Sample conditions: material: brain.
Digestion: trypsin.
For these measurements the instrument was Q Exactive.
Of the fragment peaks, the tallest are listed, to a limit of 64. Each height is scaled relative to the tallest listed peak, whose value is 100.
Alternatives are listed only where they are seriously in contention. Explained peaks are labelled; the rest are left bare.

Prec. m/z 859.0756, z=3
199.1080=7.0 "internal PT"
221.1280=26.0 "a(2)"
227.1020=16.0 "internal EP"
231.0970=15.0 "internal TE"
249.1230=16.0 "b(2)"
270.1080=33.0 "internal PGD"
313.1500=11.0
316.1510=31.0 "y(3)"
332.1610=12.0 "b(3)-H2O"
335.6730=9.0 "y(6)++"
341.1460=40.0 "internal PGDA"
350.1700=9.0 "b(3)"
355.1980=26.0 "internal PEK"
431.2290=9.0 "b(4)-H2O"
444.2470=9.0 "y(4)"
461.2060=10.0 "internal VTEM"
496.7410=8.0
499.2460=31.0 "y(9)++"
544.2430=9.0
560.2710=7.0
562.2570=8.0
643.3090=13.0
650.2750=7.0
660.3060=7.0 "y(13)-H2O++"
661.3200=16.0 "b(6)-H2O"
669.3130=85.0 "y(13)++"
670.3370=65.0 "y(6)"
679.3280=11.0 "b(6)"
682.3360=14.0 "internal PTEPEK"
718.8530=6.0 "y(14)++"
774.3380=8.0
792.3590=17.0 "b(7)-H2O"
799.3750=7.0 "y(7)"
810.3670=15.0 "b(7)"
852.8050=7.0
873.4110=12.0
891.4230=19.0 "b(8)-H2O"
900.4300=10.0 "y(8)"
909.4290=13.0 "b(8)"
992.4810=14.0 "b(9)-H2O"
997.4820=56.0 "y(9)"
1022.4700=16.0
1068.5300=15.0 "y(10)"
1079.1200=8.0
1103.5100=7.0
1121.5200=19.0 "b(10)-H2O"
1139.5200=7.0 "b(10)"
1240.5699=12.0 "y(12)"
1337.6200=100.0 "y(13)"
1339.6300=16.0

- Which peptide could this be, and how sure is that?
  TFTVTEMVTEVPGDAPTEPEKPEA (confidence 0.99)

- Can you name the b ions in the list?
  b2, b3, b6, b7, b8 and b10.

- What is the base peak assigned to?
  The peak at m/z 1337.6200 is assigned to y(13), which represents the last 13 residues (PGDAPTEPEKPEA), charge 1+.

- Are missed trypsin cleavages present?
  No missed cleavages.

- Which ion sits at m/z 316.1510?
  The peak at m/z 316.1510 belongs to y(3), i.e. the last 3 residues (PEA), charge 1+.